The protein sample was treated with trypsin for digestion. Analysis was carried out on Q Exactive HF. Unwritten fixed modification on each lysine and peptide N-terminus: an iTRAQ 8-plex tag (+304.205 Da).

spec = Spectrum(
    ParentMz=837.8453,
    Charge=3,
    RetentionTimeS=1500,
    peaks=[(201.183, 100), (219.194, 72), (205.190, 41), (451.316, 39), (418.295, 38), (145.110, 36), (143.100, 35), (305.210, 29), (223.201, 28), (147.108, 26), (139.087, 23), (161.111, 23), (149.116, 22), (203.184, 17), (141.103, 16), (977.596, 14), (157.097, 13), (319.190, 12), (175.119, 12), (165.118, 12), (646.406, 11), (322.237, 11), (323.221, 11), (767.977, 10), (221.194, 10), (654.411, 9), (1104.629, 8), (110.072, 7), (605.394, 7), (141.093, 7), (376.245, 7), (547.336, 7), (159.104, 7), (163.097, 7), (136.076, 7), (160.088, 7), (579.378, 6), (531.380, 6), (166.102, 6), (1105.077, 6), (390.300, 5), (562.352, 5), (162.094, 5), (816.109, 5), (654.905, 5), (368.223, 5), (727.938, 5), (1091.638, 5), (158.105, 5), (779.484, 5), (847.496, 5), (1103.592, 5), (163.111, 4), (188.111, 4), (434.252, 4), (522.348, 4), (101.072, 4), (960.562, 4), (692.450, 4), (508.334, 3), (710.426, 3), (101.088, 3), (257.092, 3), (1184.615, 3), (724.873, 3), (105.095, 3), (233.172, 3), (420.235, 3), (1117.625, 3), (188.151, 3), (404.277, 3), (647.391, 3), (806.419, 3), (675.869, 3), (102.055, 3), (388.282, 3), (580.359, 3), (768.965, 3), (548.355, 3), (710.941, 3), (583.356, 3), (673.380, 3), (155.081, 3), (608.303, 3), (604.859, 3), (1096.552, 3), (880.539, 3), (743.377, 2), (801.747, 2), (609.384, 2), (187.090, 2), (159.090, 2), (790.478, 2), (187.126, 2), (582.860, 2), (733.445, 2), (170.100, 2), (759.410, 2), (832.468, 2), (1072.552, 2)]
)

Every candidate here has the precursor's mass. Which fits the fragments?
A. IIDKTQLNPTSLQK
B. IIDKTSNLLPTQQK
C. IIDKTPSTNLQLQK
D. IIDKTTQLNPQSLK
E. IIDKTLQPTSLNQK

Candidate A.

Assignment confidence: 0.99
Annotated peaks: 451.32 -> y1; 579.38 -> y2; 692.45 -> y3; 779.48 -> y4; 880.54 -> y5; 977.60 -> y6; 1091.64 -> y7; 418.30 -> b1; 531.38 -> b2; 646.41 -> b3; 654.41 -> b6++; 710.94 -> b7++; 767.98 -> b8++; 562.35 -> y2-NH3; 960.56 -> y6-NH3; 390.30 -> a1; 101.07 -> imm(Q); 305.21 -> tag ion